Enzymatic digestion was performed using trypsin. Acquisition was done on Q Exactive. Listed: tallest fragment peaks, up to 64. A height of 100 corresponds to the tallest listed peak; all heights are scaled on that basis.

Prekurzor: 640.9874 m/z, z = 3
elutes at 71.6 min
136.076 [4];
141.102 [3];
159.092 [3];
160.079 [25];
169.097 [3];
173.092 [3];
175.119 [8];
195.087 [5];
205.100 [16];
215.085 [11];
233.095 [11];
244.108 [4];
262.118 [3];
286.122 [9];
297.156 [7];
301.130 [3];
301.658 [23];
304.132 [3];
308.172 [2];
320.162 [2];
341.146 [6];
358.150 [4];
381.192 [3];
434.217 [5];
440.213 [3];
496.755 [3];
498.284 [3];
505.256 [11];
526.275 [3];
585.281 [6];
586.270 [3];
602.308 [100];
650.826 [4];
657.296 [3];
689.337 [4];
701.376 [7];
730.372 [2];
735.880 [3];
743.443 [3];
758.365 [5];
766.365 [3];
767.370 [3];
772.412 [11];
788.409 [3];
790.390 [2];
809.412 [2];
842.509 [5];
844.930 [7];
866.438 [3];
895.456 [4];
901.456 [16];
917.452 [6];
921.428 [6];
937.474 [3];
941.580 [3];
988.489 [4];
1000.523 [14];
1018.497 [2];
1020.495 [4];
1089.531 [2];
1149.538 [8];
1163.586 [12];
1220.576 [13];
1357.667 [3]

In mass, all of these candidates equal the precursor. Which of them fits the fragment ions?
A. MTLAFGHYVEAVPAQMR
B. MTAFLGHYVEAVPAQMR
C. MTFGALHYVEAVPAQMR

B, MTAFLGHYVEAVPAQMR. Matches among the b and y ions: 20 for A, 23 for B and 19 for C.

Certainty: 0.99
Peak annotations: Imm-Y at 136.076, PA-CO internal at 141.102, PA internal at 169.097, TA internal at 173.092, y1 at 175.119, GH internal at 195.087, a2 at 205.100, b2-H2O at 215.085, b2 at 233.095, b3-H2O at 286.122, PAQ internal at 297.156, HY internal at 301.130, y5²⁺ at 301.658, b3 at 304.132, LGH internal at 308.172, TAF internal at 320.162, GHY internal at 358.150, y3 at 434.217, y4 at 505.256, y5-NH3 at 585.281, y5 at 602.308, y11²⁺ at 650.826, y6 at 701.376, a7 at 730.372, y13²⁺ at 735.880, b7 at 758.365, y7 at 772.412, y14²⁺ at 809.412, y15²⁺ at 844.930, y16²⁺ at 895.456, y8 at 901.456, b8 at 921.428, y9 at 1000.523, b9 at 1020.495, b10 at 1149.538, y10 at 1163.586, b11 at 1220.576, y12 at 1357.667